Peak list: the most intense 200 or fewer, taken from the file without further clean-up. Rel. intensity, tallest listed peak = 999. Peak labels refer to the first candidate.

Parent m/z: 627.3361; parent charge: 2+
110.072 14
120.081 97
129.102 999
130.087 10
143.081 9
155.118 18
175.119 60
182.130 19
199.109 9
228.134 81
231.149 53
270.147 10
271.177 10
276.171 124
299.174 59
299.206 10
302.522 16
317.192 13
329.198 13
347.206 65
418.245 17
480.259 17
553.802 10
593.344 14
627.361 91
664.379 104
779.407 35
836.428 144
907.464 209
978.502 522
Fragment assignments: y(10) = 978.502 | y(9) = 907.464 | y(8) = 836.428 | b(2) = 276.171 | y(6) = 664.379 | imm F = 120.081 | b(3) = 347.206 | y(1) = 175.119 | y(7) = 779.407 | y(4) = 480.259 | b(4) = 418.245 | y(5) = 593.344 | b(3)-H2O = 329.198 | y(3) = 317.192 | KAA internal = 271.177 | y(11)++ = 553.802 | AA internal = 143.081
Top candidate: FKAAGDALYAAR [near certain]
Formula: C57H88N16O16 | Calculated monoisotopic mass: 1252.6564 Da | Precursor mass error: +1.0 ppm | Matched intensity: 51% | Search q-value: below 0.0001 | Precursor neutral mass: 1252.658 Da | Order not fixed by the main ion series: none

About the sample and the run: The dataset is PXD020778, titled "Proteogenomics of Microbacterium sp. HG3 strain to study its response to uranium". This sample is of Microbacterium sp. origin. Conditions of this sample: strain: HG3. The peptides result from digestion with trypsin. Spectrometer: Q Exactive HF.